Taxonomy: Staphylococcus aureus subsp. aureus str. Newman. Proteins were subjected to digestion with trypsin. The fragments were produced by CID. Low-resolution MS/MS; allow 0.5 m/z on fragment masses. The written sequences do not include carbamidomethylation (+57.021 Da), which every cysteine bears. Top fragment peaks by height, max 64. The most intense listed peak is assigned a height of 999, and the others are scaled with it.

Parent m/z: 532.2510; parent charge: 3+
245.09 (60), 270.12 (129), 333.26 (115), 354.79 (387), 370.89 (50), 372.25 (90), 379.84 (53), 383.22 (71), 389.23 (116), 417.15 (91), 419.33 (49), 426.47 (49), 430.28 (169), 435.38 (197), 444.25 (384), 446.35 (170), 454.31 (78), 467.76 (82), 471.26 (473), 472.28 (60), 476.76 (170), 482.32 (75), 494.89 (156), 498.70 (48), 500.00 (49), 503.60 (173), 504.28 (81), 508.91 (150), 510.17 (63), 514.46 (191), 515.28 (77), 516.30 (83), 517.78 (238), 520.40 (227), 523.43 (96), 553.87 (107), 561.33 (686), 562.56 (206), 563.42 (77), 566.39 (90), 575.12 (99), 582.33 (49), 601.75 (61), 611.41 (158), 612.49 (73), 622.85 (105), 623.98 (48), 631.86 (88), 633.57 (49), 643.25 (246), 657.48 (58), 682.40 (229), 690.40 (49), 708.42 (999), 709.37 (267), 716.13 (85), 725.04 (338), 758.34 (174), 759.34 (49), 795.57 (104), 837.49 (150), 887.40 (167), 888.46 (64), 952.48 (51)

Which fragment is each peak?
y2	333.26
y3	446.35
y4	561.33
y5	708.42
y5²⁺	354.79
y6	837.49
y6²⁺	419.33
y7	952.48
y7²⁺	476.76
b3	372.25
b4	471.26
b6	643.25
b7	758.34
b7²⁺	379.84
b8	887.40
b8²⁺	444.25
b9²⁺	517.78
b10²⁺	575.12
b11²⁺	631.86
b12²⁺	725.04
y5-H2O	690.40
y7-H2O²⁺	467.76
b4-NH3	454.31
b8-H2O²⁺	435.38
b9-H2O²⁺	508.91
b10-H2O²⁺	566.39
b11-H2O²⁺	622.85
b4 M+1	472.28
y5 M+1	709.37
b7 M+1	759.34
b8 M+1	888.46

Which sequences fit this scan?
KDQVGDDEFDLWK
Chance of being right: 0.99
Other contenders: -